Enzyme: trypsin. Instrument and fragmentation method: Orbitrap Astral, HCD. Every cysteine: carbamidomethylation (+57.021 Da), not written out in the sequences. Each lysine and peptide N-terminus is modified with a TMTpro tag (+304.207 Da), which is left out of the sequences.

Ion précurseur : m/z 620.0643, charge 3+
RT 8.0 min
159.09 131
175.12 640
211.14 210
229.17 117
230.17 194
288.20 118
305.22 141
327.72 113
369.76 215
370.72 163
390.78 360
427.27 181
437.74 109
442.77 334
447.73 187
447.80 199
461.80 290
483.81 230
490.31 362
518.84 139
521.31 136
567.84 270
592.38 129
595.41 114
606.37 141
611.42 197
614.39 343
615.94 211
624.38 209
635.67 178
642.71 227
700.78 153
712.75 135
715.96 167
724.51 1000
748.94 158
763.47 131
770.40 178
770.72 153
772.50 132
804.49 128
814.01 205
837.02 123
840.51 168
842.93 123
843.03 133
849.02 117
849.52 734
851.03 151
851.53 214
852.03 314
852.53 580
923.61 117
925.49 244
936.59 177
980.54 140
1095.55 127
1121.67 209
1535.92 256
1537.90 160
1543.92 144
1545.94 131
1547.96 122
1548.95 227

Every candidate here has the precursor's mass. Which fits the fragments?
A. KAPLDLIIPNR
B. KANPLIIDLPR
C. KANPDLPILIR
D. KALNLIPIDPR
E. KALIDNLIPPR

Answer: C
b and y ion matches: 3 for A, 4 for B, 9 for C, 2 for D and 2 for E.

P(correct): 98%
Fragment annotation:
y1	175.12
y2	288.20
b3^2	461.80
b5^2	567.84
y5	611.42
parent-NH3^3	614.39
b6^2	624.38
y6	724.51
y8	936.59
y10	1121.67